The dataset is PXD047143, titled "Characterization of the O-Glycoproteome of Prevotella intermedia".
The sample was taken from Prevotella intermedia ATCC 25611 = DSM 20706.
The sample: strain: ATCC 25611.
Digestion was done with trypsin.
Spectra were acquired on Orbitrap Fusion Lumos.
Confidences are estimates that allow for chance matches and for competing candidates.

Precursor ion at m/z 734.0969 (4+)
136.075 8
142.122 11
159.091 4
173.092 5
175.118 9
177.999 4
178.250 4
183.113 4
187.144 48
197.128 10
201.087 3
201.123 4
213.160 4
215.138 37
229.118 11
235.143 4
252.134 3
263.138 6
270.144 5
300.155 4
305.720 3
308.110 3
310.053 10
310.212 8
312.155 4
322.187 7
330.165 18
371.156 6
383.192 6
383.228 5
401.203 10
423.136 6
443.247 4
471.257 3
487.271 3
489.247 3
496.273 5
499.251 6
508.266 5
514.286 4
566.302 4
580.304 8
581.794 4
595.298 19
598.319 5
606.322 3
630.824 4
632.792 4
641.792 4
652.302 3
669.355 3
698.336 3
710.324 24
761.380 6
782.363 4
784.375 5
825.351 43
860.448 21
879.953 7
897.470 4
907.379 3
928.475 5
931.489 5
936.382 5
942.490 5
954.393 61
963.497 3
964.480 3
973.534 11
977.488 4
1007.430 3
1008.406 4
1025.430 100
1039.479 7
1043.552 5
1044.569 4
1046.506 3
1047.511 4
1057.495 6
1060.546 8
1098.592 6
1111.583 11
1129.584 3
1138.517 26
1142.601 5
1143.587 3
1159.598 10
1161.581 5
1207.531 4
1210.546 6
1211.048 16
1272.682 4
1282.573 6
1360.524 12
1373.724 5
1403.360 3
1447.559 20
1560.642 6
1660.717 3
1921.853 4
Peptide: ITLDAPGTDKVYVLSC[+119.0041]IAEDDSWFR
How sure: probable
Also possible: none in contention
Chemical formula: C129H197N31O43S2 | Error: -1.3 ppm | Explained intensity: 69% | Bond coverage: 16 of 24 | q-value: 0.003 | Species: Prevotella intermedia | Residues whose order the peaks leave open: I1-T2, L3-D4, P6-K10, V11-V13
Assignments:
| m/z | ion |
|---|---|
| 136.08 | imm. Y |
| 159.09 | imm. W |
| 173.09 | AE-CO internal |
| 175.12 | y1 |
| 183.11 | LS-H2O internal |
| 187.14 | a2 |
| 197.13 | b2-H2O |
| 201.09 | AE internal |
| 201.12 | LS internal |
| 213.16 | VL internal |
| 215.14 | b2 |
| 229.12 | LD internal |
| 235.14 | VY-CO internal |
| 263.14 | VY internal |
| 300.16 | LDA internal |
| 310.05 | SC[+119.0041] internal |
| 310.21 | b3-H2O |
| 312.16 | TLD-H2O internal |
| 322.19 | y2 |
| 330.17 | TLD internal |
| 371.16 | PGTD internal |
| 401.20 | TLDA internal |
| 423.14 | LSC[+119.0041] internal |
| 443.25 | b4 |
| 496.27 | b5-H2O |
| 499.25 | PGTDK internal |
| 508.27 | y3 |
| 514.29 | b5 |
| 595.30 | y4 |
| 598.32 | PGTDKV internal |
| 710.32 | y5 |
| 825.35 | y6 |
| 936.38 | y7-H2O |
| 954.39 | y7 |
| 1008.41 | y8-NH3 |
| 1025.43 | y8 |
| 1046.51 | b19-NH3²⁺ |
| 1138.52 | y9 |
| 1210.55 | y20²⁺ |
| 1211.05 | y20²⁺+i |
| 1360.52 | y10 |
| 1373.72 | b13 |
| 1447.56 | y11 |
| 1560.64 | y12 |
| 1921.85 | y15 |